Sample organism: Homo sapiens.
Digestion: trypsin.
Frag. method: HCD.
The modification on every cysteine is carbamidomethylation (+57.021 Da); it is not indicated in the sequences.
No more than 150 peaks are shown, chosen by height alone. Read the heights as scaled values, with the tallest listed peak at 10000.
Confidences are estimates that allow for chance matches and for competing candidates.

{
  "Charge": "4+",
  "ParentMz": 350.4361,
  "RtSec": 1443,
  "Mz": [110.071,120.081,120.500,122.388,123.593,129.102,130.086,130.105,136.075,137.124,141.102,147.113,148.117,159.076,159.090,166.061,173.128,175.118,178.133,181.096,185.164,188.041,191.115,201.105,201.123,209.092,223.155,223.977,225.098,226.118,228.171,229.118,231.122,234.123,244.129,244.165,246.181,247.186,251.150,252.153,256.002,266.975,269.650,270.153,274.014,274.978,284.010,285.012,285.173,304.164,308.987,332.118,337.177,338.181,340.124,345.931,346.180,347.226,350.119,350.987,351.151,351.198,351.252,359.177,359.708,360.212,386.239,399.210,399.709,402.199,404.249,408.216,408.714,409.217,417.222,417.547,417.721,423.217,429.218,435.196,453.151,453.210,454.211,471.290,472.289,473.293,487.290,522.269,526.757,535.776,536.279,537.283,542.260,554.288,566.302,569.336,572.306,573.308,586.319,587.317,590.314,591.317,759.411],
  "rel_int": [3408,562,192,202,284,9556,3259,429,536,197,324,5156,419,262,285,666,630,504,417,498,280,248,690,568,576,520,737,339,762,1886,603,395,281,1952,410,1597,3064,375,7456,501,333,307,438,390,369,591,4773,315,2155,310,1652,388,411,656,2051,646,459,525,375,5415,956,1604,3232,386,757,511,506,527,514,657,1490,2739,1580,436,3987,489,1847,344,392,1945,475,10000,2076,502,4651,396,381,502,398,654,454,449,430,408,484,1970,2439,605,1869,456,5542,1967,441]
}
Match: LHSDLDKGEGTVK
Certainty: 99%
Next best: none in contention
Mods: none | Theoretical neutral mass: 1397.7151 Da | Error: +0.2 ppm | Explained intensity: 61% | Protein's organism: Homo sapiens
Assignments: 147.113 y1 +K; 246.181 y2 +V; 123.593 y2++; 347.226 y3 +T; 404.249 y4 +G; 590.314 y6 +GE; 359.708 y7++ +K; 417.222 y8++ +D; 429.218 y12+++; 251.150 b2 +LH; 338.181 b3 +S; 453.210 b4 +D; 526.757 b10++; 129.102 y1-H2O; 130.086 y1-NH3; 228.171 y2-H2O; 386.239 y4-H2O; 572.306 y6-H2O; 408.216 y8-H2O++; 522.269 y10-H2O++; 435.196 b4-H2O; 223.155 a2; 345.931 parent-H2O++++; 346.180 parent-NH3++++; 159.076 int GT; 173.128 int TV-CO; 201.123 int TV; 225.098 int HS; 229.118 int DL; 244.129 int DK; 340.124 int HSD; 110.071 H immonium; 130.105 y1-H2O iso1; 148.117 y1 iso1; 247.186 y2 iso1; 252.153 b2 iso1; 360.212 y7++ iso1; 408.714 y8-H2O++ iso1; 409.217 y8-H2O++ iso2; 417.721 y8++ iso1; 454.211 b4 iso1; 573.308 y6-H2O iso1; 591.317 y6 iso1